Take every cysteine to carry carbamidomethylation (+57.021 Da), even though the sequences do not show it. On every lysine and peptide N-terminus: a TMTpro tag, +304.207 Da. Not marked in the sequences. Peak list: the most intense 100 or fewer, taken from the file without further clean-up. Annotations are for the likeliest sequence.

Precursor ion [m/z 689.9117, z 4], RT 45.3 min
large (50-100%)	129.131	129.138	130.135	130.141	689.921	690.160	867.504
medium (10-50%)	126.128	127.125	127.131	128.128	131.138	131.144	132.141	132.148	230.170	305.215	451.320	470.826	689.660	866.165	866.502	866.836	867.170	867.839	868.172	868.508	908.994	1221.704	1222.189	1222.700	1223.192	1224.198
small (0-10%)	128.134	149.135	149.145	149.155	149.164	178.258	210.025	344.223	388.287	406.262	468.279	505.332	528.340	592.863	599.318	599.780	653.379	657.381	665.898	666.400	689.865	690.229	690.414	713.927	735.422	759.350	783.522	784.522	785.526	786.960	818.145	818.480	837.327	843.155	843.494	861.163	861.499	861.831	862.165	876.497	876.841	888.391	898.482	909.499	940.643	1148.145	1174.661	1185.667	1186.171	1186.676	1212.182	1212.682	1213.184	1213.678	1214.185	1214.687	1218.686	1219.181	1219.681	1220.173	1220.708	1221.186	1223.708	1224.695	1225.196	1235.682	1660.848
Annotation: 129.138: reporter ion, 130.135: reporter ion, 130.141: reporter ion, 129.131: reporter ion, 127.125: reporter ion, 131.138: reporter ion, 126.128: reporter ion, 131.144: reporter ion, 132.148: reporter ion, 132.141: reporter ion, 128.128: reporter ion, 127.131: reporter ion, 470.826: y3(2+), 305.215: cleaved tag, 451.320: y1, 908.994: b10(2+), 665.898: b6(2+), 909.499: b10(2+) 13C, 406.262: b1, 735.422: b4, 128.134: reporter ion, 786.960: b8(2+), 528.340: y4(2+), 657.381: y6(2+), 713.927: y7(2+), 666.400: b6(2+) 13C, 505.332: b2, 898.482: b5, 940.643: y3, 592.863: y5(2+)
Sequence: TVTEYKIEEDGKK (confident)
Modified residues: only the fixed ones | Elemental formula: C99[13C]28H210N20[15N]8O37 | Monoisotopic mass: 2755.6114 Da | Mass error: +2.3 ppm | Bond coverage: 10 of 12 | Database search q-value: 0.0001 | Source protein: Eukaryotic translation initiation factor 3 subunit G (Eif3g, Q9Z1D1) | Taxon: Mus musculus | Observed mass: 2755.618 Da | Order taken from the database: T3-E4, G11-K12

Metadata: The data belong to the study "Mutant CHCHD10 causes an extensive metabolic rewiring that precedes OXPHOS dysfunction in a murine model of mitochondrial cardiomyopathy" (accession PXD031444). Taxon: Mus musculus. Sample conditions: material: heart. Digestion was done with trypsin. The instrument was Orbitrap Fusion Lumos, and the fragmentation method was HCD.